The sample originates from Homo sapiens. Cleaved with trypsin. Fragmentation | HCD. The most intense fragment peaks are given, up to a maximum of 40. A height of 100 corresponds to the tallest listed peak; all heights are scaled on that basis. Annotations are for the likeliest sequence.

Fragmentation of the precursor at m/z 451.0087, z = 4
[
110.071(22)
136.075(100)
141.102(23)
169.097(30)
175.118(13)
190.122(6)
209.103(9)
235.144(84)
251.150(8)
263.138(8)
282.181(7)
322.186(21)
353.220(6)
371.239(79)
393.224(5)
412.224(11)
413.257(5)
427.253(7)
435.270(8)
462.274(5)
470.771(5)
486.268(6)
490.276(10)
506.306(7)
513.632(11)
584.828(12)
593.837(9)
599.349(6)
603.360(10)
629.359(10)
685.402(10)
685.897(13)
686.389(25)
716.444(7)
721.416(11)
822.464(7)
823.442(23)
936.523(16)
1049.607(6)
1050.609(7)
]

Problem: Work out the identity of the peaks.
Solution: 175.12 y1 +R, 371.24 y3 +PV, 486.27 y4 +N(deam), 599.35 y5 +L, 686.39 y6 +S, 823.44 y7 +H, 412.22 y7++, 936.52 y8 +I, 1049.61 y9 +L, 593.84 y10++ +H, 629.36 y11++ +A, 685.90 y12++ +I, 721.42 y13++ +A, 513.63 y14+++ +P, 263.14 b2 +YV, 584.83 y10-H2O++, 235.14 a2, 141.10 internal PA-CO, 169.10 internal PA, 209.10 internal AH, 251.15 internal HL, 282.18 internal PAI, 322.19 internal IAH, 353.22 internal PAIA, 393.22 internal AIAH, 435.27 internal IAHL, 490.28 internal PAIAH, 603.36 internal PAIAHL, 110.07 immonium H, 136.08 immonium Y, 1050.61 y9 M+1

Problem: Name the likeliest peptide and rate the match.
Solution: YVPAIAHLIHSLN(deam)PVR
ID confidence: secure

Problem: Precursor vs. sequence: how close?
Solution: Theory gives m/z 451.0084; the error is then +0.6 ppm.

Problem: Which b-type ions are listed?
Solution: b2.